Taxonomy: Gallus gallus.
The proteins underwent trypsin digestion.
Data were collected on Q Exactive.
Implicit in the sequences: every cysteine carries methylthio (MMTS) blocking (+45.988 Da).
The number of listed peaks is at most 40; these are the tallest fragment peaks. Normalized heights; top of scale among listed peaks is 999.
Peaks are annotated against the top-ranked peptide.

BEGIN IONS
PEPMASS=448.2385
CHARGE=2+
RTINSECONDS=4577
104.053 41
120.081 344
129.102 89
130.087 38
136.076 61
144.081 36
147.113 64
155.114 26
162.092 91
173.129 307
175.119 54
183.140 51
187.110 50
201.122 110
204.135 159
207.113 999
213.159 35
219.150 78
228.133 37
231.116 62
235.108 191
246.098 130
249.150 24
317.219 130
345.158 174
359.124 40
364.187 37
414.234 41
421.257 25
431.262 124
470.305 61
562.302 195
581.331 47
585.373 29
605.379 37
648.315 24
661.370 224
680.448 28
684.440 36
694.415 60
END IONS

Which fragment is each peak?
mz,ion
147.113,y1 +K
204.135,y2 +G
317.219,y3 +L
431.262,y4 +N
562.302,y5 +M
661.370,y6 +V
235.108,b2 +SF
129.102,y1-H2O
130.087,y1-NH3
187.110,y2-NH3
414.234,y4-NH3
207.113,a2
228.133,int(NL)
231.116,int(VM)
345.158,int(VMN)
104.053,Imm-M
120.081,Imm-F

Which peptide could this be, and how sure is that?
1. SFVMNLGK | almost certain, 99%

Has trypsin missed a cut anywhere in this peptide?
None present.

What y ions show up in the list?
y1, y2, y3, y4, y5 and y6.